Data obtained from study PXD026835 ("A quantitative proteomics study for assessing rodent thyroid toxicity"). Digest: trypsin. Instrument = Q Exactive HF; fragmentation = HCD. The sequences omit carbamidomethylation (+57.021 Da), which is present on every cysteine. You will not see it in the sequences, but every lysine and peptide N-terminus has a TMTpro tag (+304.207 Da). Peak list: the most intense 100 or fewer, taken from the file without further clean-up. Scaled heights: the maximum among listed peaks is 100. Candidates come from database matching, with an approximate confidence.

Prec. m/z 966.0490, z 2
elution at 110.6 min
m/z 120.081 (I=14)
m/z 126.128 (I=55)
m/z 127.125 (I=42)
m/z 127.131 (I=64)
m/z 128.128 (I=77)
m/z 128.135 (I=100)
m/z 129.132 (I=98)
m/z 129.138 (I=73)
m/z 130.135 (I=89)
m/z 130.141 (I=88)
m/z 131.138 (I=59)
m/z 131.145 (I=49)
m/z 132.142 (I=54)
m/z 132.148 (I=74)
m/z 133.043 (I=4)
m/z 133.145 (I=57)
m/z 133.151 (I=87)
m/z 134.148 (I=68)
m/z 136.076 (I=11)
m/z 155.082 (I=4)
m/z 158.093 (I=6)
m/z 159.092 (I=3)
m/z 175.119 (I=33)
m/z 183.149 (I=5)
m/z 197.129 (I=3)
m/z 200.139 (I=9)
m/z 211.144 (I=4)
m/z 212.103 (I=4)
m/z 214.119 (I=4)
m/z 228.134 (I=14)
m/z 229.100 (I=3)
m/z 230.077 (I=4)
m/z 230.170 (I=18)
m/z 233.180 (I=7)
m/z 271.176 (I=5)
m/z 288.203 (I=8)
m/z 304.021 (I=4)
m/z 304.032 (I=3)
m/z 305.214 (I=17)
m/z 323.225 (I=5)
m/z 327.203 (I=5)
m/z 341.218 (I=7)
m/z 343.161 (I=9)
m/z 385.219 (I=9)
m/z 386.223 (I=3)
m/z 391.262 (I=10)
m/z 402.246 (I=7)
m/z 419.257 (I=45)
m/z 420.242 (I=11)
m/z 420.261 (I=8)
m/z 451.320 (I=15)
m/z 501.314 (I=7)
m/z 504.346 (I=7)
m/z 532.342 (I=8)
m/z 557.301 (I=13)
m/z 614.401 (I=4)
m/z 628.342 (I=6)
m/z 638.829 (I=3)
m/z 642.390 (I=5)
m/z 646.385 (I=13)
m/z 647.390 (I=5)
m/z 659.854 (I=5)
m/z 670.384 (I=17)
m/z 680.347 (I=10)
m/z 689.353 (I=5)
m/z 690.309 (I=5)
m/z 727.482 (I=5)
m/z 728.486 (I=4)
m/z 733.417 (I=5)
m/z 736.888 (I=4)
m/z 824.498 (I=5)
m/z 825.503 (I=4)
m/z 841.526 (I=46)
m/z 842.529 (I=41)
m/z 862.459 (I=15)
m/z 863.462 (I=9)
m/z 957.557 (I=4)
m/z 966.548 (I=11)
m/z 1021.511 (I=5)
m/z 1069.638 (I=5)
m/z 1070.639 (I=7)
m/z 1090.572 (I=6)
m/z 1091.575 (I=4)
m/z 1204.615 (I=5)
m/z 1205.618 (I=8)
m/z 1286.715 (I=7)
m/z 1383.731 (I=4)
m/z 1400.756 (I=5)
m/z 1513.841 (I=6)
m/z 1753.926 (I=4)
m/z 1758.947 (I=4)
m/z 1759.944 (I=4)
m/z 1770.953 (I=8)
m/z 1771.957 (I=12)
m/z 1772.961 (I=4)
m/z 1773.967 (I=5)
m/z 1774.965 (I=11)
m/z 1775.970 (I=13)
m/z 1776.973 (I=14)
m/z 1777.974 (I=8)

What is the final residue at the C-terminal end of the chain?
Residue: arginine (R).

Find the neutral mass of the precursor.
1930.083 Da, found by subtracting 1.00728 from the m/z and multiplying the difference by 2.

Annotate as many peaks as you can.
175.119 (y1 +R) | 288.203 (y2 +L) | 402.246 (y3 +N) | 501.314 (y4 +V) | 614.401 (y5 +L) | 727.482 (y6 +I) | 841.526 (y7 +N) | 1069.638 (y9 +ID) | 419.257 (b1 +N) | 532.342 (b2 +L) | 646.385 (b3 +N) | 733.417 (b4 +S) | 862.459 (b5 +E) | 1090.572 (b7 +ID) | 1204.615 (b8 +N) | 158.093 (y1-NH3) | 271.176 (y2-NH3) | 385.219 (y3-NH3) | 824.498 (y7-NH3) | 391.262 (a1) | 504.346 (a2) | 327.203 (internal LVN) | 341.218 (internal NIL) | 343.161 (internal IDN) | 305.214 (tag ion) | 126.128 (tag reporter) | 127.125 (tag reporter) | 127.131 (tag reporter) | 128.128 (tag reporter) | 128.135 (tag reporter) | 129.132 (tag reporter) | 129.138 (tag reporter) | 130.135 (tag reporter) | 130.141 (tag reporter) | 131.138 (tag reporter) | 131.145 (tag reporter) | 132.142 (tag reporter) | 132.148 (tag reporter) | 133.145 (tag reporter) | 133.151 (tag reporter) | 134.148 (tag reporter) | 386.223 (y3-NH3 13C) | 420.261 (b1 13C) | 647.390 (b3 13C) | 728.486 (y6 13C) | 825.503 (y7-NH3 13C) | 842.529 (y7 13C) | 863.462 (b5 13C) | 1091.575 (b7 13C)

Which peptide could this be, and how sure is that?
{"NLNSEIDNILVNLR": "99%"}

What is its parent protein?
Trifunctional enzyme subunit alpha, mitochondrial (Hadha, Q64428), residues 647 to 660.